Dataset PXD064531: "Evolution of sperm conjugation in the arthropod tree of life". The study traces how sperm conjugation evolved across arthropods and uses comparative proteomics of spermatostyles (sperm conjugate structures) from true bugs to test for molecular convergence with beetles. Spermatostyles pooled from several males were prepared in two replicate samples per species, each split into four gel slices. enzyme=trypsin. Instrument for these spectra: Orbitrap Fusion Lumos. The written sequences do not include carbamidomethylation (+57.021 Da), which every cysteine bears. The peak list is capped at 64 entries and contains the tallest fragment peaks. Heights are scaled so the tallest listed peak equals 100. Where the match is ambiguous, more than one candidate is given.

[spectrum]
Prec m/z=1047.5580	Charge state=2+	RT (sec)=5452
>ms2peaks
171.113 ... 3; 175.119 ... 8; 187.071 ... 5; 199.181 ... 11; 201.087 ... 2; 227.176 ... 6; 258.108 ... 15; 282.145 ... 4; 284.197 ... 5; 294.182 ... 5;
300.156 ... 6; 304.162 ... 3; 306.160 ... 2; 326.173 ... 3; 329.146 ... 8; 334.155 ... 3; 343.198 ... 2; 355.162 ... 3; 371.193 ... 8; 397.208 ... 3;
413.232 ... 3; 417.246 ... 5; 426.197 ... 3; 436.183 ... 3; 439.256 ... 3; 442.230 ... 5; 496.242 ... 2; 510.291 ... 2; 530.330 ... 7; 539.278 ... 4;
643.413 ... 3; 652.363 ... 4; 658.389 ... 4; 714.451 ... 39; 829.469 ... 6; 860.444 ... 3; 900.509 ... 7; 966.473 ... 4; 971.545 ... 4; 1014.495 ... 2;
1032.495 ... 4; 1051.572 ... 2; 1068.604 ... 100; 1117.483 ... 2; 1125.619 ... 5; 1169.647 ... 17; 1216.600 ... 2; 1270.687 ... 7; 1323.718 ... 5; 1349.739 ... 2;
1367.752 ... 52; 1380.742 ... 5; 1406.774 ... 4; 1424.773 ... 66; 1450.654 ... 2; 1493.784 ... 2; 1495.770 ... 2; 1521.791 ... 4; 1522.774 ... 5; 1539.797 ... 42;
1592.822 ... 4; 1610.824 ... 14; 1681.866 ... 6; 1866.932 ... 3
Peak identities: 171.113 [IG internal] | 175.119 [y1] | 187.071 [GE internal] | 199.181 [a2] | 201.087 [EA internal] | 227.176 [b2] | 258.108 [GEA internal] | 282.145 [IGE-H2O internal] | 284.197 [b3] | 300.156 [IGE internal] | 304.162 [y2] | 329.146 [GEAA internal] | 355.162 [PAAD internal] | 371.193 [IGEA internal] | 397.208 [PTTP internal] | 417.246 [y3] | 426.197 [PAADA internal] | 530.330 [y4] | 539.278 [PTTPAA internal] | 643.413 [y5] | 714.451 [y6] | 829.469 [y7] | 900.509 [y8] | 971.545 [y9] | 1051.572 [y10-NH3] | 1068.604 [y10] | 1169.647 [y11] | 1270.687 [y12] | 1349.739 [y13-H2O] | 1367.752 [y13] | 1406.774 [y14-H2O] | 1424.773 [y14] | 1521.791 [y15-H2O] | 1522.774 [y15-NH3] | 1539.797 [y15] | 1592.822 [y16-H2O] | 1610.824 [y16] | 1681.866 [y17]
Peptide: IIGEAAN[+0.9840]GPTTPAADAILLER (99%)
Theoretical neutral mass: 2093.1004 Da
Explained intensity: 86%
Cleavages seen: 19 of 20
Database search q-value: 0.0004